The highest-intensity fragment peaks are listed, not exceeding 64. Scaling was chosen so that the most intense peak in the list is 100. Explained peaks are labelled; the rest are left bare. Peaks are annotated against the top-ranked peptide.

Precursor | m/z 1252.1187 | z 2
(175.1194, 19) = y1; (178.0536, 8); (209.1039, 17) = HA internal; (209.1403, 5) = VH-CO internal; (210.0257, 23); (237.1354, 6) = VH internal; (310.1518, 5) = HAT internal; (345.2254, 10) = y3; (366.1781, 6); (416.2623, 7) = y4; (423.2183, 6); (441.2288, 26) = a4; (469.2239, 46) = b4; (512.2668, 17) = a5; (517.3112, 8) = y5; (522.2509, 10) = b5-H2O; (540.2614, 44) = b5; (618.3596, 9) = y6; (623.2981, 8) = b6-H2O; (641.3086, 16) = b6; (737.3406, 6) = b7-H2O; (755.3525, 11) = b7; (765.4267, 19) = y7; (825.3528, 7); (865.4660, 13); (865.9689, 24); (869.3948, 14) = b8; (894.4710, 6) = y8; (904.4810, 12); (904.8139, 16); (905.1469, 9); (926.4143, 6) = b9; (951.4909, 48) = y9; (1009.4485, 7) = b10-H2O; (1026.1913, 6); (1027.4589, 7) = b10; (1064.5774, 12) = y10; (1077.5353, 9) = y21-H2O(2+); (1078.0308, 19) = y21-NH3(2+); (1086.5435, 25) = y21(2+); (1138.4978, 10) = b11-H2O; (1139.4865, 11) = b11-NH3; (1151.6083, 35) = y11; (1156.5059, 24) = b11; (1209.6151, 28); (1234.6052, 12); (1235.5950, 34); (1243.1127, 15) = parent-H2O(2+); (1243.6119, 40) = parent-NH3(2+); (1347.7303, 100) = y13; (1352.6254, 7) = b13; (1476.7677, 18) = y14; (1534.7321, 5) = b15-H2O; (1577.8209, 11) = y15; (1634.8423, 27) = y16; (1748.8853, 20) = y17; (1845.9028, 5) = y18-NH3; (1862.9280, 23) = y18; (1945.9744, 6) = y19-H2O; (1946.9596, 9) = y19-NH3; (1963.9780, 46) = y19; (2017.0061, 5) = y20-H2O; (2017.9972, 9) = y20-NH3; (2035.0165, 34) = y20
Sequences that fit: {"MTVHATNNGTEPVSIGEFTTAGIR": "very strong, 99%"}
PTMs: none
Precursor error: +2.2 ppm
Intensity explained: 82%
Cleavages seen: 19 of 23
Order not shown by the fragments: M1-V3, P12-V13, G22-I23

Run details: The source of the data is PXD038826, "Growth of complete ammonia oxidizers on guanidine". Species of origin: Candidatus Nitrospira inopinata. Proteomics of the comammox bacterium Nitrospira inopinata grown on guanidine or ammonium as sole substrate. The design compares protein expression between the two substrate treatments, with replicate cultures. Protein digestion was performed with trypsin. Instrument: Q Exactive HF; fragmentation: HCD.